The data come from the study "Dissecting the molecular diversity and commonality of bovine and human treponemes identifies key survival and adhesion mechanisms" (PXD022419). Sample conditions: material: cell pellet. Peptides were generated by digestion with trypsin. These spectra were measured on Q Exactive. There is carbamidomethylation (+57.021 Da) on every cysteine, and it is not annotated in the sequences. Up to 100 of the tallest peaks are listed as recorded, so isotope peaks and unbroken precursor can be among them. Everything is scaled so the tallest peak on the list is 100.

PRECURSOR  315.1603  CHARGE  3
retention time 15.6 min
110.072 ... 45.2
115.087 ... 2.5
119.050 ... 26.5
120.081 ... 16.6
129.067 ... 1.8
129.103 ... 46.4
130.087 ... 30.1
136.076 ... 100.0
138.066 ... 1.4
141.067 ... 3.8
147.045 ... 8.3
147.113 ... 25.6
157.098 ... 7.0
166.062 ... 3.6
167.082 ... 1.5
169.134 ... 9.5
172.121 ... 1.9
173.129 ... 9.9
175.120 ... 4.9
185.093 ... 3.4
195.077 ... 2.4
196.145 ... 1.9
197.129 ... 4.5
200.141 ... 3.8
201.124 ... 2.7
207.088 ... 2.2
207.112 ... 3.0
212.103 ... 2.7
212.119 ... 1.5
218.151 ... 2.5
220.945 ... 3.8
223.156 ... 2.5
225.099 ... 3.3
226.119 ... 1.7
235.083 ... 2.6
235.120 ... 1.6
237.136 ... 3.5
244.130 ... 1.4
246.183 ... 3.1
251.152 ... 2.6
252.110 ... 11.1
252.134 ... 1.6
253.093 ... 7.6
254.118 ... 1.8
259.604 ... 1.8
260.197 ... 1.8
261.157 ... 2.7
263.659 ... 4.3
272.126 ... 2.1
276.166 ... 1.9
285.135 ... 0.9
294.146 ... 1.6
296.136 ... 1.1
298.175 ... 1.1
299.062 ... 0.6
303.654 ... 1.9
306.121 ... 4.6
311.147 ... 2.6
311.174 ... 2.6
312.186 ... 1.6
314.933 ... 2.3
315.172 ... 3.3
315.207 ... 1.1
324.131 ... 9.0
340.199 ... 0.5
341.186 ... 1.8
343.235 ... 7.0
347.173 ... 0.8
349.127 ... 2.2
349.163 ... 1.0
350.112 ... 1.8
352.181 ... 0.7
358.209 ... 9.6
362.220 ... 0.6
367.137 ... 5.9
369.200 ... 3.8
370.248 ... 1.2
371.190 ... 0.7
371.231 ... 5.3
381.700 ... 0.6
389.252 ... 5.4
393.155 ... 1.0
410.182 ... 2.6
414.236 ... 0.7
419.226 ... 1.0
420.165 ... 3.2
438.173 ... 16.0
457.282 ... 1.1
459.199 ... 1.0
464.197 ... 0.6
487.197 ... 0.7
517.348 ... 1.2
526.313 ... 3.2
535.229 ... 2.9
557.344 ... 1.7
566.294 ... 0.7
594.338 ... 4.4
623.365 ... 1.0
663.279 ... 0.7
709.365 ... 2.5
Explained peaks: 147.113 -> y1+ +K, 246.183 -> y2+ +V, 343.235 -> y3+ +P, 172.121 -> y3++, 457.282 -> y4+ +N, 594.338 -> y5+ +H, 709.365 -> y6+ +D, 487.197 -> b4+, 129.103 -> y1-H2O+, 130.087 -> y1-NH3+, 381.700 -> y7-H2O++, 207.112 -> a2+, 459.199 -> a4+, 169.134 -> int. PV-CO, 197.129 -> int. PV, 212.103 -> int. NP, 225.099 -> int. DH-CO, 252.110 -> int. HN, 253.093 -> int. DH, 311.174 -> int. NPV, 324.131 -> int. ADH, 349.163 -> int. HNP, 367.137 -> int. DHN, 438.173 -> int. ADHN, 110.072 -> imm H, 136.076 -> imm Y
Top candidate: YADHNPVK (confidence 99%)
Chemical formula: C42H62N12O13
Share of listed intensity explained: 61%
Cleavages seen: 6 of 7
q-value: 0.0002
From protein: Endonuclease/exonuclease/phosphatase domain-containing protein (HMPREF9195_01522, A0AA87NLS0)
Location: 353-360
Neutral mass: 942.459 Da
Order not shown by the fragments: Y1-A2